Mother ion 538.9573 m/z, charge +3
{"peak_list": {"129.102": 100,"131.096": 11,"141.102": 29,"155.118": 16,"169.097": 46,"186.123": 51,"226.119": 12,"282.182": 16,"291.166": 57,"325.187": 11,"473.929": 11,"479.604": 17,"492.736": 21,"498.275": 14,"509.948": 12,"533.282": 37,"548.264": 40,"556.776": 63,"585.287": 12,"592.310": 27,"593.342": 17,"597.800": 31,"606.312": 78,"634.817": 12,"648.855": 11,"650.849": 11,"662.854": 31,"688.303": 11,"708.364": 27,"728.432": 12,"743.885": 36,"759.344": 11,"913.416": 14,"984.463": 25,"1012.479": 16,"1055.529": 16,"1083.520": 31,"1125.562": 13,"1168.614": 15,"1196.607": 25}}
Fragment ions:
- 291.166: y2
- 728.432: y6
- 593.342: y10^2
- 650.849: y11^2
- 708.364: y12^2
- 743.885: y13^2
- 556.776: b10^2
- 606.312: b11^2
- 662.854: b12^2
- 548.264: b10-17^2
- 597.800: b11-17^2
- 533.282: prec-17^3
- 226.119: int. PQ
- 325.187: int. PQV
Candidate sequences:
1. KADDGRPFPQVIK[Carbamidomethyl]S | leaning, 75%
2. another sequence or form | doubtful, 25%
Neutral mass: 1613.850 Da

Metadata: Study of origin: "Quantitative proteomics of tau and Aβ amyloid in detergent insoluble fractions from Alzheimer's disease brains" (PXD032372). The sample was taken from Homo sapiens. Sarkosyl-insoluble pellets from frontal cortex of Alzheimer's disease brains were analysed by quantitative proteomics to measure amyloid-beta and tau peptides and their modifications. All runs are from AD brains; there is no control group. Recorded for this sample: material: frontal cortex; clinical group: Alzheimer's disease. The sample was digested using Lys-N. Precursors were fragmented using HCD; instrument: Orbitrap Eclipse.